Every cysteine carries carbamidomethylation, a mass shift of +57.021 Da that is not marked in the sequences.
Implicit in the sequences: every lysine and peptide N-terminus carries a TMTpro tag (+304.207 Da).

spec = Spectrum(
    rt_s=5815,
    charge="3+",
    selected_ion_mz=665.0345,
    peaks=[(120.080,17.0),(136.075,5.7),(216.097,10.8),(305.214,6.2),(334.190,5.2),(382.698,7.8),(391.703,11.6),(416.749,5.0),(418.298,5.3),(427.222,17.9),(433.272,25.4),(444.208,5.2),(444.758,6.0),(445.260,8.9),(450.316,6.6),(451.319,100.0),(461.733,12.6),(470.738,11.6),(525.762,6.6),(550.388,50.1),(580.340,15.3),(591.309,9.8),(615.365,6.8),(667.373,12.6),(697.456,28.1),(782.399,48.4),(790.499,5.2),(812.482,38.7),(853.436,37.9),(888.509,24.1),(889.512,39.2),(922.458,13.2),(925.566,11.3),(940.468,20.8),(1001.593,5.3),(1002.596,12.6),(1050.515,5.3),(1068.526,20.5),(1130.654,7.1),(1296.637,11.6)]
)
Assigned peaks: 451.319 -> y1 +K; 550.388 -> y2 +V; 697.456 -> y3 +F; 812.482 -> y4 +D; 925.566 -> y5 +L; 433.272 -> b1 +Q; 580.340 -> b2 +F; 667.373 -> b3 +S; 782.399 -> b4 +D; 853.436 -> b5 +A; 940.468 -> b6 +S; 1068.526 -> b7 +Q; 1296.637 -> b9 +LD; 922.458 -> b6-H2O; 1050.515 -> b7-H2O; 216.097 -> int. SQ; 444.208 -> int. SQLD; 120.080 -> imm(F); 305.214 -> whole tag
Best candidate: QFSDASQLDFVK
Certainty: firm
Molecular formula: C78[13C]14H143N17[15N]4O27; Calculated mass: 1992.0813 Da; Mass error: +0.2 ppm; Intensity explained: 68%; Bonds covered: 11 of 11; Residues whose order the peaks leave open: none

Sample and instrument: Sample source (organism): Homo sapiens. Recorded for this sample: strain: GSC456; material: glioblastoma stem cells; health: glioblastoma; fraction: 04. The digesting enzyme was trypsin. These are HCD spectra acquired on Orbitrap Fusion Lumos.